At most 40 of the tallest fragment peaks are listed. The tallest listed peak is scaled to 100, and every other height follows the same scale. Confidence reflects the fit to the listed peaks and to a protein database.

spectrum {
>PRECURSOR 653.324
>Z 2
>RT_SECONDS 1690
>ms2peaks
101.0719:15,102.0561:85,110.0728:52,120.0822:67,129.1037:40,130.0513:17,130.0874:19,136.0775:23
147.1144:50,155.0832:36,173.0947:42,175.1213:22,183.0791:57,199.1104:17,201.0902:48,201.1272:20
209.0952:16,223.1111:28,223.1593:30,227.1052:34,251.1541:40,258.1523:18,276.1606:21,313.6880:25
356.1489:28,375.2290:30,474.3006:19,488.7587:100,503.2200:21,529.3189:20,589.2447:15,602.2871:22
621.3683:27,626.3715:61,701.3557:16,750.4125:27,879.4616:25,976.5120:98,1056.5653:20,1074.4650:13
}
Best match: EAEPEEFVVEK
Estimated confidence: 99%
Close rivals: -
Modifications: none | Formula: C58H88N12O22 | Calculated monoisotopic mass: 1304.6136 Da | Backbone bonds with an ion: 9 of 10 | Taxon: Homo sapiens | Precursor neutral mass: 1304.633 Da | Residues the ladder does not order: E1-A2
Peaks accounted for: 102.0561 is a1, 120.0822 is imm F, 129.1037 is y1-H2O, 130.0874 is y1-NH3, 147.1144 is y1, 173.0947 is a2, 183.0791 is b2-H2O, 199.1104 is internal-EP-CO, 201.0902 is b2, 209.0952 is internal-EP-H2O, 227.1052 is internal-EP, 258.1523 is y2-H2O, 276.1606 is y2, 356.1489 is internal-EPE, 375.2290 is y3, 474.3006 is y4, 488.7587 is y8²⁺, 503.2200 is internal-PEEF, 602.2871 is internal-PEEFV, 621.3683 is y5, 701.3557 is internal-PEEFVV, 750.4125 is y6, 879.4616 is y7, 976.5120 is y8

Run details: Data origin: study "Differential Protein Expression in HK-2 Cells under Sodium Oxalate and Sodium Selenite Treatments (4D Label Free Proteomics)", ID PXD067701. Biological source: Homo sapiens. Recorded for this sample: strain: HK-2; material: cells. Peptides were produced with trypsin as the protease. MS2 spectra: HCD, acquired on Q Exactive.